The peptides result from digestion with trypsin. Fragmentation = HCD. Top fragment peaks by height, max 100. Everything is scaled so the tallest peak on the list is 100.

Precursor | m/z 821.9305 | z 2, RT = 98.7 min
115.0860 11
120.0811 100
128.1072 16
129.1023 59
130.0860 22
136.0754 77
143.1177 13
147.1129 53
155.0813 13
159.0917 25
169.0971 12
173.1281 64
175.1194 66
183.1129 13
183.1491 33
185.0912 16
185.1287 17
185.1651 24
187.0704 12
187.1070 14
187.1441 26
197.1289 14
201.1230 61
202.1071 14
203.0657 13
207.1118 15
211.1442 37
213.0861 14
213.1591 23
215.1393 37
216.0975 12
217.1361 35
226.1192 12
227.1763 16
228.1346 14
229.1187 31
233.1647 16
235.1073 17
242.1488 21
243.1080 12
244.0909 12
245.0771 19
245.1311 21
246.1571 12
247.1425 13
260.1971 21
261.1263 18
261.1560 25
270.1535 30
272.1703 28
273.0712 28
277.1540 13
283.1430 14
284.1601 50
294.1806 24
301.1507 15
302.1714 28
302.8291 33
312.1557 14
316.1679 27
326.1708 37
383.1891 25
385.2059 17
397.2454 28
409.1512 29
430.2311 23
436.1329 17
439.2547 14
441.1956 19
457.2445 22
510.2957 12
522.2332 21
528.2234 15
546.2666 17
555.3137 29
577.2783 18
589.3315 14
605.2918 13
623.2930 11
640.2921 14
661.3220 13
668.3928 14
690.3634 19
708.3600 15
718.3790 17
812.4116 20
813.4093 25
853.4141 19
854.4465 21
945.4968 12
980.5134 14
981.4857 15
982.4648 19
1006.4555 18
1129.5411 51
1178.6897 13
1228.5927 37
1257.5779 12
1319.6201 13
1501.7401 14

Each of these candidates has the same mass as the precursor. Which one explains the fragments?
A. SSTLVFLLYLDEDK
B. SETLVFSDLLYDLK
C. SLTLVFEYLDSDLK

C; SLTLVFEYLDSDLK. Ion matches (b and y): 1 for A, 2 for B and 10 for C.

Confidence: secure, 99%
Identified fragments:
  120.0811 imm. F
  129.1023 y1-H2O
  130.0860 y1-NH3
  136.0754 imm. Y
  147.1129 y1
  173.1281 a2
  183.1129 b2-H2O
  201.1230 b2
  260.1971 y2
  284.1601 b3-H2O
  302.1714 b3
  397.2454 b4-H2O
  577.2783 y5
  690.3634 y6
  813.4093 precursor-NH3^2
  853.4141 y7
  982.4648 y8
  1129.5411 y9
  1228.5927 y10